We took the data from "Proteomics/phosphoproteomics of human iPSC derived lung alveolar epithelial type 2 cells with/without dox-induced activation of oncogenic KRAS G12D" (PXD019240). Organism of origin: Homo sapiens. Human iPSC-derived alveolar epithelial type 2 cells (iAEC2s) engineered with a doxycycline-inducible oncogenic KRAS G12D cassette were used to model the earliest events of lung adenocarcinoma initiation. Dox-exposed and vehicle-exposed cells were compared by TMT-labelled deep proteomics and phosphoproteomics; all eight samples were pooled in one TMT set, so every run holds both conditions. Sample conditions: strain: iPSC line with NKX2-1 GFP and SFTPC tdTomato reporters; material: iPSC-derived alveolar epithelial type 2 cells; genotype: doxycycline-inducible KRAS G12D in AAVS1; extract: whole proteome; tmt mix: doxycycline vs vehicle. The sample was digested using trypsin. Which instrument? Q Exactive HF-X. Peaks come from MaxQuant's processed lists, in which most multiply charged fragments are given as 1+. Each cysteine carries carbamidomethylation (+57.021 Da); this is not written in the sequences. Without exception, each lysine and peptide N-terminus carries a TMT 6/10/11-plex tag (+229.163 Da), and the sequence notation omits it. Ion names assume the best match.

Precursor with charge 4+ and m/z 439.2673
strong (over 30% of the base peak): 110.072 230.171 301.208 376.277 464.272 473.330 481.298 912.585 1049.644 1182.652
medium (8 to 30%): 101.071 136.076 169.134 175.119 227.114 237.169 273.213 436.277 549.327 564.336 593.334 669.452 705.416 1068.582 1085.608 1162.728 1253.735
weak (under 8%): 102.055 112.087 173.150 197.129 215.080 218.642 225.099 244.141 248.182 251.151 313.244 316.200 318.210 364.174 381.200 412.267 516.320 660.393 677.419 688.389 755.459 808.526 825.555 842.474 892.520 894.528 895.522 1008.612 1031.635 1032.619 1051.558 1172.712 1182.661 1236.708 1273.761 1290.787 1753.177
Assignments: 376.277 y1, 473.330 y2, 237.169 y2²⁺, 669.452 y4, 825.555 y5, 912.585 y6, 1049.644 y7, 1162.728 y8, 1290.787 y9, 301.208 b1, 464.272 b2, 705.416 b4, 842.474 b5, 1085.608 b7, 1182.661 b8, 808.526 y5-NH3, 1031.635 y7-H2O, 1032.619 y7-NH3, 516.320 y7-H2O²⁺, 1273.761 y9-NH3, 688.389 b4-NH3, 1068.582 b7-NH3, 273.213 a1, 436.277 a2, 564.336 a3, 677.419 a4, 169.134 int. PV-CO, 197.129 int. PV, 225.099 int. HS, 244.141 int. SR, 251.151 int. LH, 381.200 int. HSR, 101.071 imm. Q, 110.072 imm. H, 112.087 imm. R-NH3, 136.076 imm. Y, 230.171 tag ion
Hits:
#1 AYQLHSRPVPK (0.99)
Modified residues: only the fixed ones; Molecular formula: C75[13C]8H134N20[15N]2O19; Bonds covered: 10 of 10; From protein: Kinesin-like protein KIF15 (KIF15, Q9NS87); Residues: 665-675; Order not shown by the fragments: none